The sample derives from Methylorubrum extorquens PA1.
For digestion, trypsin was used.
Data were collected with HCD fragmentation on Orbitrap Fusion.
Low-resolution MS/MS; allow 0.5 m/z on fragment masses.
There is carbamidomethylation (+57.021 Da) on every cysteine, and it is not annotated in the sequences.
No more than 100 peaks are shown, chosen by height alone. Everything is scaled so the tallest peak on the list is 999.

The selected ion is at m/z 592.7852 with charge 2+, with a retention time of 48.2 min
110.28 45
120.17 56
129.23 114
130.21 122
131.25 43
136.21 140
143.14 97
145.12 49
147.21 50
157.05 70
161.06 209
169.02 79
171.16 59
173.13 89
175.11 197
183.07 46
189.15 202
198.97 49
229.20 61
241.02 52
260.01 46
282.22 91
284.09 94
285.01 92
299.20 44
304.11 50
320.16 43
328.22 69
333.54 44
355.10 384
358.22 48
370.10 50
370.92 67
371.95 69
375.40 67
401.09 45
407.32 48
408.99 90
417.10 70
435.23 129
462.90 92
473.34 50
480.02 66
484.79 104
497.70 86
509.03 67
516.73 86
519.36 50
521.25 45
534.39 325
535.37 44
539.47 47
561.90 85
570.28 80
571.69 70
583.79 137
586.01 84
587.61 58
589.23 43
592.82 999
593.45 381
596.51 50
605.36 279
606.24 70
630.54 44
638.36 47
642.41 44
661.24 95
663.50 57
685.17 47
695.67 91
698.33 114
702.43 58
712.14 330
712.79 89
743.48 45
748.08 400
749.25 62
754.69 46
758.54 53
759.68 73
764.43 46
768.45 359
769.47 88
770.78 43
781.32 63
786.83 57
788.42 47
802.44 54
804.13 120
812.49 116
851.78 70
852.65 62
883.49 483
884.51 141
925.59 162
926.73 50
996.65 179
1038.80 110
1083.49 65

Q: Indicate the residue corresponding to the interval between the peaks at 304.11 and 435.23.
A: The separation is 131.12, consistent with methionine (M) at residue mass 131.04.

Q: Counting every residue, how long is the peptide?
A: It has 10 residues.

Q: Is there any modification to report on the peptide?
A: No reportable modification.

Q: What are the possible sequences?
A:
- TSIDYAVMER [0.99]

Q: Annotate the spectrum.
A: imm(Y) at 136.21, a2 at 161.06, b2-H2O at 171.16, y1 at 175.11, b2 at 189.15, y2 at 304.11, y3 at 435.23, y4 at 534.39, y4 M+1 at 535.37, precursor-H2O²⁺ at 583.79, y5 at 605.36, y5 M+1 at 606.24, y6 at 768.45, y6 M+1 at 769.47, y7 at 883.49, y7 M+1 at 884.51, y8 at 996.65, y9 at 1083.49

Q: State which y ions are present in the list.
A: y1, y2, y3, y4, y5, y6, y7, y8 and y9.

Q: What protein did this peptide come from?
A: mannose-1-phosphate guanylyltransferase (KEC54_27325, A0AAX3WH70), residues 254 to 263 (not unique: other genes encoding it, 1).

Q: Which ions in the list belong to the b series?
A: b2.